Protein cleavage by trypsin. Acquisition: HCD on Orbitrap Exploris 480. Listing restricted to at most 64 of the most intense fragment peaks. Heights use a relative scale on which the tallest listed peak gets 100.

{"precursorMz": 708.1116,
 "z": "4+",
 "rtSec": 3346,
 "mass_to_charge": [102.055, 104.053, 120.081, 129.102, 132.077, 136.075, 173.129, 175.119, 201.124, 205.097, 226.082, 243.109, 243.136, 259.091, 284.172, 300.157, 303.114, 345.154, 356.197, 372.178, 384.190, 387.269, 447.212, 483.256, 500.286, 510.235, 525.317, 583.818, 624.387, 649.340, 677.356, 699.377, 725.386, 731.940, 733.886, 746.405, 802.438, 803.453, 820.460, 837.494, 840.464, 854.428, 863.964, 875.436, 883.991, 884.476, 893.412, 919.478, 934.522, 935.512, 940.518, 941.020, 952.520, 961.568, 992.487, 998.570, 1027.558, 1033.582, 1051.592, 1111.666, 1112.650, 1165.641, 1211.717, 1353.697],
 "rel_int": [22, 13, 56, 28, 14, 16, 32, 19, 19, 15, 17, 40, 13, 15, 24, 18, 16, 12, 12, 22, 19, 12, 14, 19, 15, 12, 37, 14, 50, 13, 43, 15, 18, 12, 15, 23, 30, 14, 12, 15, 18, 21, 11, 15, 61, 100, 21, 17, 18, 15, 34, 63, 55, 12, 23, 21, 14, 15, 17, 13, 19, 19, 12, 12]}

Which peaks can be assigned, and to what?
284.172 [y2 +HK] | 525.317 [y5 +AAV] | 624.387 [y6 +V] | 837.494 [y8 +NV] | 952.520 [y9 +D] | 1051.592 [y10 +V] | 1165.641 [y11 +N] | 1353.697 [y13 +GM] | 677.356 [y13²⁺] | 733.886 [y14²⁺ +L] | 919.478 [y17²⁺ +LEE] | 205.097 [b2 +FG] | 510.235 [b5 +FSA] | 893.412 [b9] | 992.487 [b10 +V] | 129.102 [y1-H2O] | 820.460 [y8-NH3] | 934.522 [y9-H2O] | 1033.582 [y10-H2O] | 725.386 [y14-NH3²⁺] | 854.428 [y16-NH3²⁺] | 300.157 [ELG internal] | 303.114 [GMN internal] | 372.178 [LEE internal] | 384.190 [PGTQ internal] | 483.256 [PGTQV internal] | 102.055 [E immonium] | 104.053 [M immonium] | 120.081 [F immonium]

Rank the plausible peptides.
FGFSAPGTQVLEELGMNVDNVVAAVHK (prob. 99%)

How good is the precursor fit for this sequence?
Theoretical m/z 708.1115; mass error +0.2 ppm.